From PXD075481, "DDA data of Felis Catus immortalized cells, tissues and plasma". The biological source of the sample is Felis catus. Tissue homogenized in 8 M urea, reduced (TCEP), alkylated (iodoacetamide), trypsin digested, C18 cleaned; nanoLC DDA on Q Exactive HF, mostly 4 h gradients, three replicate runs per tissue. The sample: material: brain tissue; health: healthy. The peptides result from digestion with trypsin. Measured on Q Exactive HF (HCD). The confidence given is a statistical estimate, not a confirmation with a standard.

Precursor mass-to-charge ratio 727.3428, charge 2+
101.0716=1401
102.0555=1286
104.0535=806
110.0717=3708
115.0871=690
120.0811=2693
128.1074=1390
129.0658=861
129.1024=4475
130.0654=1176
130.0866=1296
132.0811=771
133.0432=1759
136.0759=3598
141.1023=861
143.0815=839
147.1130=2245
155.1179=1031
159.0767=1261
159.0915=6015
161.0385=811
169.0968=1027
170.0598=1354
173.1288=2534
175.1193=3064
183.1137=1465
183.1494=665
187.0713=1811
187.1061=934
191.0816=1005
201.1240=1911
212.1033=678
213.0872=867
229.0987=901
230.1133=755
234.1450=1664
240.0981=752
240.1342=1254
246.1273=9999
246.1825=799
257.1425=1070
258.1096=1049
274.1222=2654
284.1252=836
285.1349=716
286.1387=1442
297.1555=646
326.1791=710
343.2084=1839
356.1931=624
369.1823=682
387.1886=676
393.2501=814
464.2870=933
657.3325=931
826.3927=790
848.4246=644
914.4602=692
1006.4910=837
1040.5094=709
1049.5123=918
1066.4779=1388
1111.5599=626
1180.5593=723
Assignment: C[Carbamidomethyl]LMDDAGQVAFVK
Assignment confidence: 99%
Modified residues: carbamidomethylation on C1 | Elemental formula: C62H100N16O20S2 | Monoisotopic mass: 1452.6741 Da | Mass error: -2.1 ppm | Share of listed intensity explained: 33% | Bonds covered: 5 of 12 | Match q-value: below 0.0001 | Organism: Felis catus | Neutral mass: 1452.671 Da
Fragment annotation:
ion	m/z
Imm-Q	101.0716
Imm-M	104.0535
Imm-F	120.0811
y1-H2O	129.1024
y1-NH3	130.0866
a1	133.0432
y1	147.1130
a2	246.1273
y2	246.1825
b2	274.1222
internal AGQV	356.1931
y3	393.2501
y4	464.2870
y11	1180.5593